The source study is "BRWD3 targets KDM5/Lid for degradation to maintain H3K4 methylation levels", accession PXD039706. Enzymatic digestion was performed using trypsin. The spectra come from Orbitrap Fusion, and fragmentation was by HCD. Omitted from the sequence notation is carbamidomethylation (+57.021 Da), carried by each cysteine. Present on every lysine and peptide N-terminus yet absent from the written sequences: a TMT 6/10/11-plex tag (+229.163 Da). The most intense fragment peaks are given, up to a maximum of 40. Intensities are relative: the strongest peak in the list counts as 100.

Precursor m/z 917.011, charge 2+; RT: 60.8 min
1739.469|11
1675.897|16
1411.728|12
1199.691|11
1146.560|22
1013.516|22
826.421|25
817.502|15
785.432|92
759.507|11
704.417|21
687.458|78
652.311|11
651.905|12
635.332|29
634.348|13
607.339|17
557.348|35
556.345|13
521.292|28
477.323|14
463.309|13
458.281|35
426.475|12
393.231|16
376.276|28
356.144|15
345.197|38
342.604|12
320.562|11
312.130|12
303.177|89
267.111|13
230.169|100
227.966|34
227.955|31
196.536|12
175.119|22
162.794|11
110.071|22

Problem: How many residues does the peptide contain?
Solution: The peptide is 12 residues long.

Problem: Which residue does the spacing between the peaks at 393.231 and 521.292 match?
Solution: The gap amounts to 128.061; the matching residue is glutamine (Q) at residue mass 128.059.

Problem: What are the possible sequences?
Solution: YQNPVEADPLTK
Match confidence: 0.99
Competing matches: nothing close

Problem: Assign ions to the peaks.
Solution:
376.276  y1+
477.323  y2+
687.458  y4+
393.231  b1+
521.292  b2+
635.332  b3+
1146.560  b8+
1013.516  b7-H2O+
607.339  a3+
230.169  tag ion

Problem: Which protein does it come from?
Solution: LD34211p (Ykt6, Q9W3M8), residues 131 to 142 (shared; other genes: 1).

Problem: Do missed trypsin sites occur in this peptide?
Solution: None were missed.

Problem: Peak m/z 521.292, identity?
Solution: For m/z 521.292, the assignment is b2+: the first 2 residues (YQ), charge 1+.